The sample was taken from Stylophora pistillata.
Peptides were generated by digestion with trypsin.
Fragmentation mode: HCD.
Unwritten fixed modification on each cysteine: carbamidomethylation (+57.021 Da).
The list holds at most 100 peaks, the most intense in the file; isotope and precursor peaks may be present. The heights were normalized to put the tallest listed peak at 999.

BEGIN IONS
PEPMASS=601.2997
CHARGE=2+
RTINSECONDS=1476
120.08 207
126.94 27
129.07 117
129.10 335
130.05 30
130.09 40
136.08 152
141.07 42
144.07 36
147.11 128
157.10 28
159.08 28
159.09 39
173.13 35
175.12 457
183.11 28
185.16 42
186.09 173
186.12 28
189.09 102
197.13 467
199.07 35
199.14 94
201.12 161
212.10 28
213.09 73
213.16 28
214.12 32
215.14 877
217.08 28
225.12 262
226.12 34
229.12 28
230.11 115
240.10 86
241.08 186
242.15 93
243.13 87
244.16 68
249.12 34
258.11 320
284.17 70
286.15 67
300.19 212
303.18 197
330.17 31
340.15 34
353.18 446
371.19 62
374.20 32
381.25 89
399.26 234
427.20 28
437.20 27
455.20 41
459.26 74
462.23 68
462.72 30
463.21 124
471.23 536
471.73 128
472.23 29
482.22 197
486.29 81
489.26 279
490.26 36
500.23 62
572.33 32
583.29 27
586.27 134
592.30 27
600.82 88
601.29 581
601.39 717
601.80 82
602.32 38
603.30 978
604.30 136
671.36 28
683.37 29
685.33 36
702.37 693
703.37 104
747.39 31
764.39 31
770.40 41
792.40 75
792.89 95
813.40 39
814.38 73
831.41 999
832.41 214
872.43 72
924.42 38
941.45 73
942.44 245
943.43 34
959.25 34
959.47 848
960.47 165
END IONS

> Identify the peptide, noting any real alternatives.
{"EIQEVNWQR": 0.99}

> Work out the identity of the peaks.
159.09: immonium W | 175.12: y1 | 186.12: internal-VN-CO | 201.12: internal-EV-CO | 214.12: internal-VN | 215.14: a2 | 225.12: b2-H2O | 229.12: internal-EV | 230.11: internal-QE-CO | 240.10: internal-QE-H2O | 242.15: internal-IQ | 243.13: b2 | 258.11: internal-QE | 286.15: y2-NH3 | 303.18: y2 | 353.18: b3-H2O | 371.19: b3 | 471.23: y7-H2O++ | 471.73: y7-H2O++ 13C | 472.23: y3-NH3 | 482.22: b4-H2O | 489.26: y3 | 490.26: y3 13C | 500.23: b4 | 586.27: y4-NH3 | 603.30: y4 | 604.30: y4 13C | 685.33: y5-NH3 | 702.37: y5 | 703.37: y5 13C | 813.40: y6-H2O | 814.38: y6-NH3 | 831.41: y6 | 832.41: y6 13C | 941.45: y7-H2O | 942.44: y7-NH3 | 959.47: y7 | 960.47: y7 13C

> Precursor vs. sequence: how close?
Calculated m/z: 601.3016; error: -3.2 ppm.

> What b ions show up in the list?
b2, b3 and b4.